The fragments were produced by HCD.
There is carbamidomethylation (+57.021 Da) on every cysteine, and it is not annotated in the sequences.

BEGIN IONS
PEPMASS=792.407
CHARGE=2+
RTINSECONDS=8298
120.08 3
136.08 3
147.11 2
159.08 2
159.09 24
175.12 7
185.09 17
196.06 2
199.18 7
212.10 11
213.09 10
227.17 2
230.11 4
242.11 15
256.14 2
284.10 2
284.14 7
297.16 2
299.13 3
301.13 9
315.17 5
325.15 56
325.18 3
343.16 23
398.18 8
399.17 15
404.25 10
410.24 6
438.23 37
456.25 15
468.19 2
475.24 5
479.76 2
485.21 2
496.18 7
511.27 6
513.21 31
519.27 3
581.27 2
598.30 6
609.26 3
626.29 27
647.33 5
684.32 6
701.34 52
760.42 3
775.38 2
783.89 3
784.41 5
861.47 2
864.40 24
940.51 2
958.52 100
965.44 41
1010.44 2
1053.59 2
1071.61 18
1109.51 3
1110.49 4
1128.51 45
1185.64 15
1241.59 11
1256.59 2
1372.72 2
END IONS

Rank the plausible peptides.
{"DPWNLPTLQDSGIK": "almost certain"}

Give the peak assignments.
y1 (147.11), y4 (404.25), y5 (519.27), y6 (647.33), y7 (760.42), y8 (861.47), y9 (958.52), y9 2+ (479.76), y10 (1071.61), y11 (1185.64), b2 (213.09), b3 (399.17), b4 (513.21), b5 (626.29), y9-H2O (940.51), y10-H2O (1053.59), b4-NH3 (496.18), b5-NH3 (609.26), a2 (185.09), a5 (598.30), p-NH3 2+ (783.89), internal PWN (398.18), internal PWNL (511.27), immonium W (159.09)

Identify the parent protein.
Sodium-dependent phosphate transport protein 2B (SLC34A2, O95436), residues 68 to 81.